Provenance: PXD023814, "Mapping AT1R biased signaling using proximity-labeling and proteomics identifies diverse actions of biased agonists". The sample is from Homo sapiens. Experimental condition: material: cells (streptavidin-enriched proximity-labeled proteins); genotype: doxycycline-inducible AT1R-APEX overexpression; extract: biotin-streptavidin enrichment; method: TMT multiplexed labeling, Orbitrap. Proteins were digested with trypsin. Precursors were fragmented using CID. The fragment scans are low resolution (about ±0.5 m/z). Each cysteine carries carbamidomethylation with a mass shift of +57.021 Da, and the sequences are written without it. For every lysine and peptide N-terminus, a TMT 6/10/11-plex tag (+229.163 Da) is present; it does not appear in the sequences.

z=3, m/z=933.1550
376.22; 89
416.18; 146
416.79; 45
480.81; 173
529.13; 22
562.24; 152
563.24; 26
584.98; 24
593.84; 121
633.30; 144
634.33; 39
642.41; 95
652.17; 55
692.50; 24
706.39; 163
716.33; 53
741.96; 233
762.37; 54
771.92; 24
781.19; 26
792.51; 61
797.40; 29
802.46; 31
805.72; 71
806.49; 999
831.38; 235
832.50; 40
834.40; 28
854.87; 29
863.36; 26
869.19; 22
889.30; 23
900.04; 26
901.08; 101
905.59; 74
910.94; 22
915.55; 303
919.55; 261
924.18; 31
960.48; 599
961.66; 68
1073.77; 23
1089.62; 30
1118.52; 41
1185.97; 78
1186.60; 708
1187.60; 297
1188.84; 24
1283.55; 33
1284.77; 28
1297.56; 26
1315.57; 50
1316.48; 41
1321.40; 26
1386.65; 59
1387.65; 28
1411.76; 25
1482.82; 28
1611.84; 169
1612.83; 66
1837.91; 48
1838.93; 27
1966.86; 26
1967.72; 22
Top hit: KEDEPPEQAEPEPTEAWK (99%)
Modifications: only the fixed ones
Elemental formula: C116[13C]12H196N25[15N]3O41
Precursor error: +0.2 ppm
Explained intensity: 80%
Backbone bonds with an ion: 12 of 17
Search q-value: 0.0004
Source protein: Protein 4.1 (EPB41, P11171)
Residues: 598-615
Peak labels: 806.49 = b10++, 1186.60 = y8, 960.48 = y6 or b4, 1187.60 = y8 isotope, 919.55 = y14++ or b12++, 831.38 = b3, 741.96 = b9++, 480.81 = b4++ or y6++, 1611.84 = b10, 706.39 = b8++, 562.24 = y2, 416.18 = b3++, 633.30 = y3, 593.84 = y8++, 642.41 = b7++, 376.22 = y1, 1612.83 = b10 isotope, 1386.65 = y10, 762.37 = y4, 716.33 = b2, 1315.57 = y9, 1316.48 = y9 isotope, 1118.52 = b16++, 832.50 = b3 isotope, 634.33 = y3 isotope, 1283.55 = b7, 1089.62 = y7, 797.40 = b10-H2O++, 854.87 = b11++, 1482.82 = b9, 1387.65 = y10 isotope, 1966.86 = y15, 563.24 = y2 isotope, 863.36 = y5, 1297.56 = y9-H2O, 1411.76 = b8, 1967.72 = y15 isotope